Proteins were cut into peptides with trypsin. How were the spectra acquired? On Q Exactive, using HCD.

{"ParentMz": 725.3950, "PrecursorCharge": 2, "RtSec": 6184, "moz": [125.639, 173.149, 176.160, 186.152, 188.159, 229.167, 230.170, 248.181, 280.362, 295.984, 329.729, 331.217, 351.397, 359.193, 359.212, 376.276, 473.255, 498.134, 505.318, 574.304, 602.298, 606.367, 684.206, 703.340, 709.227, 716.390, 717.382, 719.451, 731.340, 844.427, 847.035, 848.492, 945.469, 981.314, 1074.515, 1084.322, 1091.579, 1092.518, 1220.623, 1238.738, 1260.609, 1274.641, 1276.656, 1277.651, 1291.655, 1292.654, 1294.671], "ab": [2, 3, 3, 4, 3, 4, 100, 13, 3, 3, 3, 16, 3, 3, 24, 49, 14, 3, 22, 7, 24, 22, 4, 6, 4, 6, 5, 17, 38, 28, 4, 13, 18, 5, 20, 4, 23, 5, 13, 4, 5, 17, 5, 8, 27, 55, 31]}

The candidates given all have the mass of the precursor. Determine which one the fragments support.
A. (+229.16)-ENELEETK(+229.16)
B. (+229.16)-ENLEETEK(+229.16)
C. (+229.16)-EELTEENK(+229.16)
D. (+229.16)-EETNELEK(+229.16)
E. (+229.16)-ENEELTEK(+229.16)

Answer: E ((+229.16)-ENEELTEK(+229.16)). Matching the b and y ions to the spectrum gives 9 for A, 9 for B, 4 for C, 7 for D and 13 for E.

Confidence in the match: firm
Labelled peaks:
ion	m/z
y1	376.276
y2	505.318
y3	606.367
y4	719.451
y5	848.492
y7	1091.579
b1	359.212
b2	473.255
b3	602.298
b4	731.340
b5	844.427
b6	945.469
b7	1074.515
a1	331.217
a3	574.304
a4	703.340
precursor-H2O 2+	716.390
tag ion	230.170